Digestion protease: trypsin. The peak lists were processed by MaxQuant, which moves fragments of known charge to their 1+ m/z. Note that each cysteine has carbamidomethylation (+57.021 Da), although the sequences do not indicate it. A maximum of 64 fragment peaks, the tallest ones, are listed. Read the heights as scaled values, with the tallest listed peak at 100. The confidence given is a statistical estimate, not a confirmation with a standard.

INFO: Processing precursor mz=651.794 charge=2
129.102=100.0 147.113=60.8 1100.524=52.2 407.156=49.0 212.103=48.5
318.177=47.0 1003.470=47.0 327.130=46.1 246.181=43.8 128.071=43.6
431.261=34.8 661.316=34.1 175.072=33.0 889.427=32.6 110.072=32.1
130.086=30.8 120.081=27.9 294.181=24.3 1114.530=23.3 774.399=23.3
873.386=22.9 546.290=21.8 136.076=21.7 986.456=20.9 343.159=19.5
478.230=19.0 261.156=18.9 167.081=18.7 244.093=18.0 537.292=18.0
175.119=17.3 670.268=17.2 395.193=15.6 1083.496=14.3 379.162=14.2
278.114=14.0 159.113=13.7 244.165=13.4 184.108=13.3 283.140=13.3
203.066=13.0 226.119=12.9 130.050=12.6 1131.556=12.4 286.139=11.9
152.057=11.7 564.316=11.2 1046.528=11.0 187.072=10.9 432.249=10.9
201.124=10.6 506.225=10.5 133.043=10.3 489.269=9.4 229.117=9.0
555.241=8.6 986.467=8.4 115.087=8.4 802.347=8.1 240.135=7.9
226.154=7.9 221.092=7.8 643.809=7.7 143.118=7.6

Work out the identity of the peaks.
[(147.113, "y1"), (261.156, "y2"), (318.177, "y3"), (431.261, "y4"), (546.290, "y5"), (661.316, "y6"), (774.399, "y7"), (889.427, "y8"), (1003.470, "y9"), (1100.524, "y10"), (203.066, "b2"), (129.102, "y1-H2O"), (130.086, "y1-NH3"), (1083.496, "y10-NH3"), (175.072, "a2"), (286.139, "int. DIG"), (327.130, "int. PND"), (343.159, "int. NDL"), (555.241, "int. PNDLD"), (670.268, "int. PNDLDD")]

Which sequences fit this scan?
DSPNDLDDIGNK, probability 0.99